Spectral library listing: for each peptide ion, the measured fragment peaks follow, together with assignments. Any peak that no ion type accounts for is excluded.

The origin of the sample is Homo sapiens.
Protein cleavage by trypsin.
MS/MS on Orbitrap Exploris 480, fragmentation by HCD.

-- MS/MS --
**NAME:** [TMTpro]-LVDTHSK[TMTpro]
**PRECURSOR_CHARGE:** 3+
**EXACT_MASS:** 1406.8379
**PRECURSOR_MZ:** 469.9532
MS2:
(110.071, 100) = immonium H, (239.114, 16) = TH internal, (305.214, 16) = intact tag, (329.204, 9) = y3-H2O^2+
(338.209, 19) = y3^2+, (379.728, 10) = y4-H2O^2+, (388.733, 10) = y4^2+, (390.304, 6) = a1
(418.298, 18) = b1, (435.754, 4) = b5^2+, (441.171, 7) = DTHS internal, (451.320, 20) = y1
(463.949, 7) = prec-H2O^3+, (479.269, 4) = b6^2+, (517.367, 11) = b2, (520.341, 4) = y2-H2O
(538.352, 73) = y2, (632.394, 60) = b3, (675.410, 8) = y3, (705.447, 5) = a4
(715.430, 9) = b4-H2O, (733.441, 28) = b4, (891.487, 5) = y5
Estimated confidence: confident